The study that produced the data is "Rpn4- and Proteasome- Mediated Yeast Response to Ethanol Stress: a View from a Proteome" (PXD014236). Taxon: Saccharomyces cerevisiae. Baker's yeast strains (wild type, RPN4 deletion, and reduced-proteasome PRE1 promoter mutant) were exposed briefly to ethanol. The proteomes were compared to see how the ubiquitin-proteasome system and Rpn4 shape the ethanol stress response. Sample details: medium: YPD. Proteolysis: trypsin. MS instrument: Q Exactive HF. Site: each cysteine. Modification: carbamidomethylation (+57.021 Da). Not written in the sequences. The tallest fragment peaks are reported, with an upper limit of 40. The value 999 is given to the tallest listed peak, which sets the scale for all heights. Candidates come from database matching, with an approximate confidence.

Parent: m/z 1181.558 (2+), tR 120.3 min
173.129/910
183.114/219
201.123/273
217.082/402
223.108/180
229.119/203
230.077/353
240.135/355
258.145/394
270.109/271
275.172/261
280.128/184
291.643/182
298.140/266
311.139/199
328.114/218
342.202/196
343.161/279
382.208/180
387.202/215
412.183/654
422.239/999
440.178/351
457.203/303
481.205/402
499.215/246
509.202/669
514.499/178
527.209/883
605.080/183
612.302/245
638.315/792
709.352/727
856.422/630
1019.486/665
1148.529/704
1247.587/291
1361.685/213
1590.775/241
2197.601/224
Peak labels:
275.172,y2
422.239,y3
638.315,y5
709.352,y6
856.422,y7
1019.486,y8
1148.529,y9
1247.587,y10
1590.775,y13
201.123,b2
258.145,b3
183.114,b2-H2O
240.135,b3-H2O
412.183,b5-H2O
527.209,b6-NH3
173.129,a2
217.082,DT internal
229.119,LD internal
230.077,DN internal
311.139,YF internal
342.202,ELV internal
343.161,DNL internal
Peptide matches: {"SLGGDNLDTELVEYFASEFQK": "99%"}
Modifications: none
Molecular formula: C105H156N24O38
Cleavages seen: 11 of 20
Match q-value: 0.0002
Organism: Saccharomyces cerevisiae
Peptide ends: one end was not made by the enzyme
Residues whose order the peaks leave open: S1-L2, G4-D8, T9-L11, S17-E18, Q20-K21